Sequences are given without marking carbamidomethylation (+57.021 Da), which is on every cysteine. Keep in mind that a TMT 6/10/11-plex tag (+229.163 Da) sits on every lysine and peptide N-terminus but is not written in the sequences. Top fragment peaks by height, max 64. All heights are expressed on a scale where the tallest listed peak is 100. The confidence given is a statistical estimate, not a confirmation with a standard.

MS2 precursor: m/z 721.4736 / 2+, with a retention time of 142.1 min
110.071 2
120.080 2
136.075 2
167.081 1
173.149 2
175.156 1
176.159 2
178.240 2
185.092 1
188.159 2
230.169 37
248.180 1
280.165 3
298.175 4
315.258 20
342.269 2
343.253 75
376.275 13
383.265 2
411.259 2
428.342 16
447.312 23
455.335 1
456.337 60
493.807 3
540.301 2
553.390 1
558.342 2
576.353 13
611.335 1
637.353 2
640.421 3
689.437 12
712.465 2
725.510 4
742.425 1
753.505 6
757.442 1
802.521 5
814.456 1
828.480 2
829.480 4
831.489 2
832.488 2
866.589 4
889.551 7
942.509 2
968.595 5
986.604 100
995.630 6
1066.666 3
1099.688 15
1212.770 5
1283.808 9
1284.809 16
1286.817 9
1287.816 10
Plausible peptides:
  LIPSLLEAK, probability 99%
Mods: only the fixed ones | Molecular formula: C62[13C]8H122N12[15N]2O17 | Share of listed intensity explained: 84% | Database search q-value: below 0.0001 | Source protein: Glycine N-acyltransferase-like protein (GLYAT, A0ABI7YFY7) | Protein's organism: Felis catus | Precursor neutral mass: 1440.933 Da | Order taken from the database: none
Peaks accounted for: [(986.604, "y7"), (343.253, "b1"), (456.337, "b2"), (230.169, "intact tag"), (447.312, "y2"), (315.258, "a1"), (428.342, "a2"), (1099.688, "y8"), (376.275, "y1"), (576.353, "y3"), (689.437, "y4"), (889.551, "y6"), (995.630, "b7"), (753.505, "b5"), (802.521, "y5"), (968.595, "y7-H2O"), (298.175, "int IPS"), (866.589, "b6"), (725.510, "a5"), (640.421, "b4"), (493.807, "y7++"), (1066.666, "b8"), (280.165, "int IPS-H2O"), (712.465, "precursor-H2O++"), (411.259, "int IPSL"), (558.342, "y3-H2O"), (540.301, "int PSLLE"), (185.092, "int PS"), (611.335, "int PSLLEA"), (553.390, "b3"), (167.081, "int PS-H2O")]

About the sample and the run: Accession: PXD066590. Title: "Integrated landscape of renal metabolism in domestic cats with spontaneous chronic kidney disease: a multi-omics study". The analysed material came from Felis catus. Recorded for this sample: material: kidney cortex. For digestion, trypsin was used. Analysis was carried out on Orbitrap Fusion Lumos.